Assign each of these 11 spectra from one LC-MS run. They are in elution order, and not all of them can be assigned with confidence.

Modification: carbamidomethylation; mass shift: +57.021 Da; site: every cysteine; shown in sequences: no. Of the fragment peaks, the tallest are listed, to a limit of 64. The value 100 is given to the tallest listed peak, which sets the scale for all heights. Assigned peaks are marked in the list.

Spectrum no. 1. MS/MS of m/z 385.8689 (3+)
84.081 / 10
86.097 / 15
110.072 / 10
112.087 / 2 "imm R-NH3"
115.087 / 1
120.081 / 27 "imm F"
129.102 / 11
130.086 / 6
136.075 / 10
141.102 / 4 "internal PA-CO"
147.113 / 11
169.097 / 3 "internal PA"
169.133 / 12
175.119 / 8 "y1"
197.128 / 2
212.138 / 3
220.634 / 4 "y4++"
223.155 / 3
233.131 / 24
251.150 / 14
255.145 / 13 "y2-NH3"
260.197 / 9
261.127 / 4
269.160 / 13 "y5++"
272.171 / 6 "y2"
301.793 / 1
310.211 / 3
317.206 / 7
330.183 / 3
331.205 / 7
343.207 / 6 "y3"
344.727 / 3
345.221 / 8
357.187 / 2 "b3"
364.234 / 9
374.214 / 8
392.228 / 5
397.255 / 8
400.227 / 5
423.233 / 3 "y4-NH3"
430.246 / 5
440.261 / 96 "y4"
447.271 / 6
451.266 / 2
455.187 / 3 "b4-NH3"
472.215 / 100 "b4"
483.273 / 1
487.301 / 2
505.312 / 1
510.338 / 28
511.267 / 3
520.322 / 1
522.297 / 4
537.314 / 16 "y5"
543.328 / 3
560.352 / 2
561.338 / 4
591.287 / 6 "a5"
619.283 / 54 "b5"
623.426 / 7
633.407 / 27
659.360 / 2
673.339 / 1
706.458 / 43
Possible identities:
1. READFPPAPR: firm

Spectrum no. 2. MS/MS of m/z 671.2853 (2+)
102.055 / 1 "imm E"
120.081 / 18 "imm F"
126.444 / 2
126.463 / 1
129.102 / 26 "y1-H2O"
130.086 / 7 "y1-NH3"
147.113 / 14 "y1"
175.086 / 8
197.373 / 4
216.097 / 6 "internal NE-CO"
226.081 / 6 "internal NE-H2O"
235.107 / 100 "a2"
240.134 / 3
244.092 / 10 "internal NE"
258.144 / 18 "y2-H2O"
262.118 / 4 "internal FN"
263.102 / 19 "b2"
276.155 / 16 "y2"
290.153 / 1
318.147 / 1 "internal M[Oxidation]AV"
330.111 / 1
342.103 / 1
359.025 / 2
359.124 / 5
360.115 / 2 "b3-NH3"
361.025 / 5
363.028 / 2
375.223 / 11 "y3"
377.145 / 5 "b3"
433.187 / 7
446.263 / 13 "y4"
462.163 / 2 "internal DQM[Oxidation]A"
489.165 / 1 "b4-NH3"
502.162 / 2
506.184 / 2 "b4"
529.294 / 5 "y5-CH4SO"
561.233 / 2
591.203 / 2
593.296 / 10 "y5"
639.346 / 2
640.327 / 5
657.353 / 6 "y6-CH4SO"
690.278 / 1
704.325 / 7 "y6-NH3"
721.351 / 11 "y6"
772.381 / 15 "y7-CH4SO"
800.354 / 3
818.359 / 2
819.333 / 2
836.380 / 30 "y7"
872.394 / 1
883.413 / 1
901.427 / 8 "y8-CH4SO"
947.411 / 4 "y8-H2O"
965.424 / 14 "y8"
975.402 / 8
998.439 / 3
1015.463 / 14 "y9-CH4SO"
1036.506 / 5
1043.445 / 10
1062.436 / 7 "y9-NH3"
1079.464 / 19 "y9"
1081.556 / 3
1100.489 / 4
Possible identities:
1. DFNEDQM[Oxidation]AVEK: firm

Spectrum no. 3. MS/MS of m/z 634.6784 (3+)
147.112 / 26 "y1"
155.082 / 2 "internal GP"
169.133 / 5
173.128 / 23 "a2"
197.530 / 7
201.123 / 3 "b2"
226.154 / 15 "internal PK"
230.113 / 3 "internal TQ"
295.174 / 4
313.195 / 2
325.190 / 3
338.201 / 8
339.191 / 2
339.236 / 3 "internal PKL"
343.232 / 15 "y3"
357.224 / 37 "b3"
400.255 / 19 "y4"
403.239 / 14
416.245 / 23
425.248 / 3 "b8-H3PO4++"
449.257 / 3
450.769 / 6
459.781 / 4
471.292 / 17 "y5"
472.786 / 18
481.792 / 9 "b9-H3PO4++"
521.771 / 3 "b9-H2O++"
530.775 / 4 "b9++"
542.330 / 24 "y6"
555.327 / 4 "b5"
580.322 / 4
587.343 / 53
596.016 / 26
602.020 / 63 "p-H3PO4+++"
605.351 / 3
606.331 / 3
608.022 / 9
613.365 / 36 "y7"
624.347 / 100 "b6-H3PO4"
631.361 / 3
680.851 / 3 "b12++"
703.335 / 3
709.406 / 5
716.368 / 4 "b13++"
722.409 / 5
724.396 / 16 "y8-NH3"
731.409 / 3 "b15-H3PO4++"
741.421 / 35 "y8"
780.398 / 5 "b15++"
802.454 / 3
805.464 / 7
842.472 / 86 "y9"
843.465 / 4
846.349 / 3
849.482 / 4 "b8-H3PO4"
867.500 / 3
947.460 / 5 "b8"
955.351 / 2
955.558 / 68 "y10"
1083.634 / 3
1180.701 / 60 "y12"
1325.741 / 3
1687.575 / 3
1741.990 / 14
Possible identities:
1. TVRPTS[Phospho]PKLTQAAAGPVK: firm

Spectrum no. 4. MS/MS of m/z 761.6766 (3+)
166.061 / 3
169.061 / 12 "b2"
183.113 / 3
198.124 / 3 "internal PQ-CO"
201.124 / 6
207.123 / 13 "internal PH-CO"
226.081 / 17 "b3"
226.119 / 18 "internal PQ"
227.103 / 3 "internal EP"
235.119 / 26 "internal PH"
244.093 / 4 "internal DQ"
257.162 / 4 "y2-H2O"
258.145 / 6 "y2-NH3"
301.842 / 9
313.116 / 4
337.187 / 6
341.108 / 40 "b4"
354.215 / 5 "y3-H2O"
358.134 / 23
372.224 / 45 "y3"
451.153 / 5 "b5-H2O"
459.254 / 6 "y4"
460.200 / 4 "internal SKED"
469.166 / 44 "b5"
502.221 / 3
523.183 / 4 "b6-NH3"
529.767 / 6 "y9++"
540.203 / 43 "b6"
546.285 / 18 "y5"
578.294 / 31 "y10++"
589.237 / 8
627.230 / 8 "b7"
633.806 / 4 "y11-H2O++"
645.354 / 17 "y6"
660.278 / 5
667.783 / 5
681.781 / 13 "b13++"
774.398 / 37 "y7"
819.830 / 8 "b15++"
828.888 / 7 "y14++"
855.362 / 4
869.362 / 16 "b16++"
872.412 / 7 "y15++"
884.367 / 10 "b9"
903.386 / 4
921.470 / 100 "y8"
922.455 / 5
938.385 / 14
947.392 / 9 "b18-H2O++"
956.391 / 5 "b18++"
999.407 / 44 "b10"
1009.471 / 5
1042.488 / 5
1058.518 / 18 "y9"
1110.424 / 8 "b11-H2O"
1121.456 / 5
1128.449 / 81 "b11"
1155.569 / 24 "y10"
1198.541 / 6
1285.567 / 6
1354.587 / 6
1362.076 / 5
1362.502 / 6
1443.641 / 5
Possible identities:
1. AN[Ammonia-loss]GDQASKEDEPHFEVSSPQK: fair

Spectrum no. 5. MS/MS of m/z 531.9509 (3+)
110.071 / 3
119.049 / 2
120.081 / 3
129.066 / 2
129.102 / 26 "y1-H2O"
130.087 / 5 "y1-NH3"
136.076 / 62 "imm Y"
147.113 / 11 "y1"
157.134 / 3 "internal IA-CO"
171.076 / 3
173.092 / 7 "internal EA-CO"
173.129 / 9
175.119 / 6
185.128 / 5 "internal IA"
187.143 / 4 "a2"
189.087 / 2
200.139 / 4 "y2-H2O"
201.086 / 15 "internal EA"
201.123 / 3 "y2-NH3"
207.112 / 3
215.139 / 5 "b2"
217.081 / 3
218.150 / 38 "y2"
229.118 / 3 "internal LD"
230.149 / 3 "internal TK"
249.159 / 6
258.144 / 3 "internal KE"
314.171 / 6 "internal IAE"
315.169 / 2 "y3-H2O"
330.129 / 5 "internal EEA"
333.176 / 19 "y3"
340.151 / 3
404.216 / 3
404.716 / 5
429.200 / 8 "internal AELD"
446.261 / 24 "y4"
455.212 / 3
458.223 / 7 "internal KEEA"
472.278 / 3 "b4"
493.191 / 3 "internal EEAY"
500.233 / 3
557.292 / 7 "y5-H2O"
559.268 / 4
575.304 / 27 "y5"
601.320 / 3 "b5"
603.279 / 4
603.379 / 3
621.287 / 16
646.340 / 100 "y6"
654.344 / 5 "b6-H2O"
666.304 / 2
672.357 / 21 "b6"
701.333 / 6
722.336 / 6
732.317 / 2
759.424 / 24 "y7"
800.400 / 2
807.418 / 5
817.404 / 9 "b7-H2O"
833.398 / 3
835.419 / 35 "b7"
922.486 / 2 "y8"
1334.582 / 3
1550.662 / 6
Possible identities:
1. LTKEEAYIAELDAK: firm

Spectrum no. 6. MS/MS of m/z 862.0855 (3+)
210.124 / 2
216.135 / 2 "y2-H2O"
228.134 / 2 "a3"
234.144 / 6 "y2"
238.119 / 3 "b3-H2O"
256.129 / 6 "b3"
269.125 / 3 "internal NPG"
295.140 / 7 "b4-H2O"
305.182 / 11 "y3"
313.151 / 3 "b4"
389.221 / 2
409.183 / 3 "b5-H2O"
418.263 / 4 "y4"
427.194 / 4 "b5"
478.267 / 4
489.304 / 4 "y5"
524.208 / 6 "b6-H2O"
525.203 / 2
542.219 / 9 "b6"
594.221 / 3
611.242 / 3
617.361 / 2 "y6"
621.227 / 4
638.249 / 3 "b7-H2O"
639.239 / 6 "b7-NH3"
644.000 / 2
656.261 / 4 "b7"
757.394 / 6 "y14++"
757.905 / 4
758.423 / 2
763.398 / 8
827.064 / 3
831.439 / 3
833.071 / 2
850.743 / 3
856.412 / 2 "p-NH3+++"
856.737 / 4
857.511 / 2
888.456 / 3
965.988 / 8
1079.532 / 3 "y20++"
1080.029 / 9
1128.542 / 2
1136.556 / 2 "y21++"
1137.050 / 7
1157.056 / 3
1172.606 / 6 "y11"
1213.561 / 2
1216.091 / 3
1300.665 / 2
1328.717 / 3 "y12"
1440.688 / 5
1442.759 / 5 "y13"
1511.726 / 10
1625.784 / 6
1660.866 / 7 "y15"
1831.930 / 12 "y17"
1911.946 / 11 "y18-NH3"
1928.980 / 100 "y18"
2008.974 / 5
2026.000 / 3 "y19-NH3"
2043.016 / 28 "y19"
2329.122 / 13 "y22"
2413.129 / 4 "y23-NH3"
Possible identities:
1. [Delta:H(2)C(2)]-AGTGNDNPGNFANRPTEEVQAIASK: fair

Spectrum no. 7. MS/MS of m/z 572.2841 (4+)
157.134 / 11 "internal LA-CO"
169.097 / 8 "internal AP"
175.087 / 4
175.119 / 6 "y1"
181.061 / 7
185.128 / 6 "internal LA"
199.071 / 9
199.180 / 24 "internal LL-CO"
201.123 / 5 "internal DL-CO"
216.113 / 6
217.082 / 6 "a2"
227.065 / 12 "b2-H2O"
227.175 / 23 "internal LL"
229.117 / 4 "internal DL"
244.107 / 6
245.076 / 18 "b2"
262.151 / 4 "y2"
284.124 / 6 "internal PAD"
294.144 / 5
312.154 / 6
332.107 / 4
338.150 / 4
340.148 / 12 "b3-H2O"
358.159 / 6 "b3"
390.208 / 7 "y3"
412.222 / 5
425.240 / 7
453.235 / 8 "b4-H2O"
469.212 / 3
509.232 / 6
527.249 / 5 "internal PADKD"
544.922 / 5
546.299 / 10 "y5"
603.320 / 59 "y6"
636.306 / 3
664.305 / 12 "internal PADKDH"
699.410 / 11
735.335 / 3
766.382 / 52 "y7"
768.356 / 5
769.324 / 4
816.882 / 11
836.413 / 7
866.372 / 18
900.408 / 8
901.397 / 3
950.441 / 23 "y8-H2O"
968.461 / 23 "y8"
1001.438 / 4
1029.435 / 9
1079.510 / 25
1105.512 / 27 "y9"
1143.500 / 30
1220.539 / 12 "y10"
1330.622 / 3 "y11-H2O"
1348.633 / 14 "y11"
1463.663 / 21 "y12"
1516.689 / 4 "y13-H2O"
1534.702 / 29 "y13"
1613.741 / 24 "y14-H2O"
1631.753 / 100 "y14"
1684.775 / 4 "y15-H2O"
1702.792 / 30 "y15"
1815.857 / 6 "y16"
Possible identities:
1. EDLLLAPADKDHW[Oxidation]YGGVQSR: good

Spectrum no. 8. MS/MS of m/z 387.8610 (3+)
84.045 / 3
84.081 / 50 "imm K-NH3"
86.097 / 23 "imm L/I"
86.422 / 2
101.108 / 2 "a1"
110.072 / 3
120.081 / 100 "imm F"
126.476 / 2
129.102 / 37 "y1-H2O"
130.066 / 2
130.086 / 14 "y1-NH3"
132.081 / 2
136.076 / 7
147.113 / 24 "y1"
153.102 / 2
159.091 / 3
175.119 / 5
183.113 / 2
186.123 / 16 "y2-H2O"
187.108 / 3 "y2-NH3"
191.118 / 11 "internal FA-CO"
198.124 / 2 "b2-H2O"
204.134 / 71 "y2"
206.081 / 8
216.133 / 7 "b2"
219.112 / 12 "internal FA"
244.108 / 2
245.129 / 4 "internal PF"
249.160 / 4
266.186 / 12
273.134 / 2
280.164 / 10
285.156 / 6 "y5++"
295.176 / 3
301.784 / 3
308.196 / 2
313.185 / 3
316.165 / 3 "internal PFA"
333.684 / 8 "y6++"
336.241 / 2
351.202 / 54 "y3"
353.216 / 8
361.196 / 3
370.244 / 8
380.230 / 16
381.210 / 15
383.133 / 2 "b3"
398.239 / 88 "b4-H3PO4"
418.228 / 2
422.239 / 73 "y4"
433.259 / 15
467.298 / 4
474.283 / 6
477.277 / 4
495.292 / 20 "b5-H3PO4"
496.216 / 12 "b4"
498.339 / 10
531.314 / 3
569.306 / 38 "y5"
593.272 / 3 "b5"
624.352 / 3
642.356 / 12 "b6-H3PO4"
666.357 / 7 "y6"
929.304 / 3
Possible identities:
1. KSS[Phospho]LPFAFGK: good
2. KS[Phospho]SLPFAFGK: speculative
The peaks do not settle the modification site.

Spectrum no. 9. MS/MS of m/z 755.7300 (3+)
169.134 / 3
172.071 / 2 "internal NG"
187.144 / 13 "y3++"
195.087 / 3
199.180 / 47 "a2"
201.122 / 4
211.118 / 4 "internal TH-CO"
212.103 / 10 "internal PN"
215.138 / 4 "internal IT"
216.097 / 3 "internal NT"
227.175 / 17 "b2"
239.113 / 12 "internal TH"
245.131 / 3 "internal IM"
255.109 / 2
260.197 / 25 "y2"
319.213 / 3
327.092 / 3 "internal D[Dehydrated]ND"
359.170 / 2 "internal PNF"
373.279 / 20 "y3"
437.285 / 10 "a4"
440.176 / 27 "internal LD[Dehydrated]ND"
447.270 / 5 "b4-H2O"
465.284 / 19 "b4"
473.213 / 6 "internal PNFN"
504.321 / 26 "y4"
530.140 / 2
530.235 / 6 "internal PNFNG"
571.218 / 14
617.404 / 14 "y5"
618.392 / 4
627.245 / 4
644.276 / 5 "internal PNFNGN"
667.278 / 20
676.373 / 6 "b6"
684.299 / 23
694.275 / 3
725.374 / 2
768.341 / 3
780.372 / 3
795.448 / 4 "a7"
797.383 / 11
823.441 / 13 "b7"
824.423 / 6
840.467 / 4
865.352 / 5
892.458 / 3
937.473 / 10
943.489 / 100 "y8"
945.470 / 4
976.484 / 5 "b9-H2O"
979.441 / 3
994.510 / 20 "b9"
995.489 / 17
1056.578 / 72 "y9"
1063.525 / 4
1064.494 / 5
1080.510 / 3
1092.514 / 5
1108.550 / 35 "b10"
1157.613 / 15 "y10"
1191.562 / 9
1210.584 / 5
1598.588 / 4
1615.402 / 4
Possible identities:
1. IITHPNFNGNTLD[Dehydrated]NDIMLIK: tentative
2. IITHPNFNGNTLDND[Dehydrated]IMLIK: tentative
The peaks do not settle the modification site.

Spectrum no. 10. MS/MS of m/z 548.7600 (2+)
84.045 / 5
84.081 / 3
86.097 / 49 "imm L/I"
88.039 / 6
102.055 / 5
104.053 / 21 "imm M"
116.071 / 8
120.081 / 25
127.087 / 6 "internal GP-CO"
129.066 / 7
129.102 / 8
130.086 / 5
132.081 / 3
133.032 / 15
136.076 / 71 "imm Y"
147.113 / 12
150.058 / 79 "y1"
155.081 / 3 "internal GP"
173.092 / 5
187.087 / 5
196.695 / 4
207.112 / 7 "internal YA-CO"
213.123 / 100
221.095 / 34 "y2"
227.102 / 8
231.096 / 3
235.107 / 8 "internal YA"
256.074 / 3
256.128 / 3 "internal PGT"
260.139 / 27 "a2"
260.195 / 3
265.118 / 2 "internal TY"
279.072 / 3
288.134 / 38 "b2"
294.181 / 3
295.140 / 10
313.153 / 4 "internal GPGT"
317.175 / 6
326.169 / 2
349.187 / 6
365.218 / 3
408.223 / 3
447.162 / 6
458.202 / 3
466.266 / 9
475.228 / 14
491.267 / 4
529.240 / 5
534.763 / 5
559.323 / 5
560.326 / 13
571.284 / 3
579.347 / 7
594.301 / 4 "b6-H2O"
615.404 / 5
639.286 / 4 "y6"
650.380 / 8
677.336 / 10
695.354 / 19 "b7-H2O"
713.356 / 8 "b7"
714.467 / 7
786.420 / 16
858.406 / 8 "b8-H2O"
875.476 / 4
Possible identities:
1. TWLGPGTYAM: firm

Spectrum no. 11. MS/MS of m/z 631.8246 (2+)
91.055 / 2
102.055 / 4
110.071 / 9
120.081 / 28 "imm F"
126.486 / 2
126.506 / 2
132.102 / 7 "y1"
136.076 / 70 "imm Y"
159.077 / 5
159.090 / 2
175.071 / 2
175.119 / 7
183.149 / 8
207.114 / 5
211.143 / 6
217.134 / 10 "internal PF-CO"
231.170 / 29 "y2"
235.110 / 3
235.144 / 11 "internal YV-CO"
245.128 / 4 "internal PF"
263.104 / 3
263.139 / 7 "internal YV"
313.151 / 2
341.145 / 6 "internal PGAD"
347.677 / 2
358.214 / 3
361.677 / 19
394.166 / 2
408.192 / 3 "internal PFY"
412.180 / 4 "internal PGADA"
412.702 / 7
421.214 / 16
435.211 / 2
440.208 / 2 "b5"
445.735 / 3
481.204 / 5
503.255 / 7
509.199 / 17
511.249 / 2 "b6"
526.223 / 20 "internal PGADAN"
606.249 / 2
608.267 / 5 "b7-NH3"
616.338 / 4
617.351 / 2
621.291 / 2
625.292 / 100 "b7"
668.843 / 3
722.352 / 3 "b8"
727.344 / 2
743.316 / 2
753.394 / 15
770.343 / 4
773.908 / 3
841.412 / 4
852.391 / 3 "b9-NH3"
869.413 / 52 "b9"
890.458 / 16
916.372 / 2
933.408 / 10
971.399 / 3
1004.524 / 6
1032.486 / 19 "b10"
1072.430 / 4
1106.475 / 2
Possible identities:
1. VPGADANPFYVL: firm

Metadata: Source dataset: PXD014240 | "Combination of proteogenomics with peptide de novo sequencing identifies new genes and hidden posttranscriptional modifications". Sample organism: Sordaria macrospora. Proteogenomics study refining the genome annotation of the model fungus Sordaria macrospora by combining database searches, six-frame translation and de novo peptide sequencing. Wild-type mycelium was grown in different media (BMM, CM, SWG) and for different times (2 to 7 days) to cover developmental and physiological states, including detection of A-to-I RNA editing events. Sample details: strain: R19027 (wild type); genotype: wild type; genome: PRJNA391581; material: mycelium; time: 7 days; medium: BMM liquid medium; method: trypsin digestion, pH 8. The digest was prepared with trypsin.